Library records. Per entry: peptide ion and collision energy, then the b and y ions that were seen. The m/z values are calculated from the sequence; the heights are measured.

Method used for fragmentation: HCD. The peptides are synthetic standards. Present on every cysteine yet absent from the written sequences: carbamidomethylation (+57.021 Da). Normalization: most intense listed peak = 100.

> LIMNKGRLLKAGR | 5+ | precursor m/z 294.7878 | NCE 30
435.785 : 100 = y8++
499.833 : 90 = y9++
556.854 : 89 = y10++
175.119 : 82 = y1
303.178 : 71 = y3
431.272 : 27 = y4
232.140 : 27 = y2
415.252 : 15 = y11+++
371.572 : 12 = y10+++
544.357 : 11 = y5
657.441 : 11 = y6
227.175 : 6 = b2
333.558 : 6 = y9+++
407.275 : 4 = y7++
216.140 : 4 = y4++
290.859 : 3 = y8+++
272.682 : 2 = y5++
813.476 : 2 = b7
152.092 : 1 = y3++

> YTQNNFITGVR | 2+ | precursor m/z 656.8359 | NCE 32
432.257 : 100 = y4
920.495 : 88 = y8
545.341 : 83 = y5
692.409 : 53 = y6
806.452 : 47 = y7
1048.553 : 42 = y9
331.209 : 42 = y3
175.119 : 38 = y1
265.118 : 20 = b2
1149.601 : 9 = y10
274.187 : 7 = y2
524.780 : 5 = y9++
575.304 : 5 = y10++
393.177 : 5 = b3
621.263 : 3 = b5
768.331 : 2 = b6

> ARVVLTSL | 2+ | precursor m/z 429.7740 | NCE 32
132.102 : 100 = y1
219.134 : 97 = y2
539.366 : 96 = b5
426.282 : 72 = b4
640.414 : 61 = b6
727.446 : 47 = b7
327.214 : 14 = b3
228.146 : 14 = b2
320.182 : 4 = y3
320.711 : 4 = b6++

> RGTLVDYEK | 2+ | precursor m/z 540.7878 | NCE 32
642.357 : 100 = b6
147.113 : 47 = y1
934.463 : 33 = b8
805.420 : 27 = b7
439.219 : 26 = y3
527.330 : 14 = b5
276.155 : 13 = y2
428.262 : 8 = b4
554.246 : 6 = y4
321.682 : 2 = b6++
264.169 : 2 = b5++
924.467 : 1 = y8
653.314 : 1 = y5
315.178 : 1 = b3
327.161 : 1 = y5++
214.130 : 1 = b2
766.398 : 1 = y6
867.446 : 1 = y7

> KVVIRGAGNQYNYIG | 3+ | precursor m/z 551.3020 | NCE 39
512.307 : 100 = b10++
448.277 : 46 = b9++
189.123 : 42 = y2
650.860 : 34 = b12++
1023.606 : 31 = b10
895.547 : 29 = b9
593.838 : 28 = b11++
228.171 : 14 = b2
1300.712 : 10 = b12
596.424 : 9 = b5
724.483 : 7 = b7
1186.669 : 7 = b11
732.391 : 6 = b13++
327.239 : 6 = b3
391.256 : 6 = b8++
781.504 : 4 = b8
362.745 : 2 = b7++

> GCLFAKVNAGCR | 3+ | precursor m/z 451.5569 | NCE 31
676.320 : 100 = y6
577.251 : 91 = y5
511.764 : 84 = y9++
218.059 : 80 = b2
402.711 : 62 = y7++
438.229 : 59 = y8++
568.306 : 58 = y10++
331.143 : 43 = b3
175.119 : 34 = y1
875.452 : 32 = y8
804.414 : 30 = y7
463.208 : 26 = y4
392.171 : 24 = y3
232.108 : 2 = y4++
335.150 : 2 = y2

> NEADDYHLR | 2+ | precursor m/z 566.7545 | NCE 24
889.416 : 100 = y7
1018.459 : 74 = y8
244.093 : 56 = b2
818.379 : 46 = y6
445.212 : 24 = y7++
509.733 : 19 = y8++
703.352 : 18 = y5
315.130 : 16 = b3
588.325 : 16 = y4
425.262 : 11 = y3
175.119 : 11 = y1
288.203 : 10 = y2
430.157 : 4 = b4

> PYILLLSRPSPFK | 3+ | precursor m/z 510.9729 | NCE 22
635.898 : 100 = y11++
717.429 : 48 = y12++
579.356 : 36 = y10++
261.123 : 28 = b2
522.814 : 14 = y9++
374.207 : 10 = b3
147.113 : 6 = y1
478.800 : 5 = b8++
466.272 : 4 = y8++
692.903 : 3 = b12++
575.319 : 3 = y5
487.292 : 3 = b4
570.842 : 3 = b10++
600.376 : 2 = b5
931.536 : 1 = y8
409.730 : 1 = y7++
713.460 : 1 = b6
1044.620 : 1 = y9
391.234 : 1 = y3
818.452 : 1 = y7

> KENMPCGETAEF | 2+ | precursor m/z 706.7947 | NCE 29
166.086 : 100 = y1
503.228 : 93 = b4
1118.460 : 70 = b10
910.361 : 67 = y8
946.376 : 51 = b8
1047.423 : 37 = b9
1247.503 : 35 = b11
295.129 : 27 = y2
760.312 : 24 = b6
524.215 : 22 = b9++
559.734 : 18 = b10++
624.255 : 15 = b11++
258.145 : 10 = b2
372.188 : 9 = b3
817.333 : 9 = b7
467.214 : 8 = y4
366.166 : 7 = y3
600.281 : 7 = b5
473.691 : 7 = b8++
653.278 : 3 = y6
813.308 : 3 = y7

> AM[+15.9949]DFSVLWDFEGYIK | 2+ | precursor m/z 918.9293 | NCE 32
1170.583 : 100 = y9
1057.499 : 99 = y8
334.107 : 88 = b3
1356.683 : 56 = y11
871.420 : 47 = y7
480.282 : 45 = y4
219.080 : 44 = b2
756.393 : 43 = y6
1269.651 : 33 = y10
1618.779 : 29 = y13
609.324 : 23 = y5
1503.752 : 16 = y12
260.197 : 15 = y2
481.175 : 12 = b4
147.113 : 11 = y1
423.260 : 10 = y3
568.207 : 9 = b5
667.276 : 8 = b6
883.411 : 5 = y14++
1081.466 : 2 = b9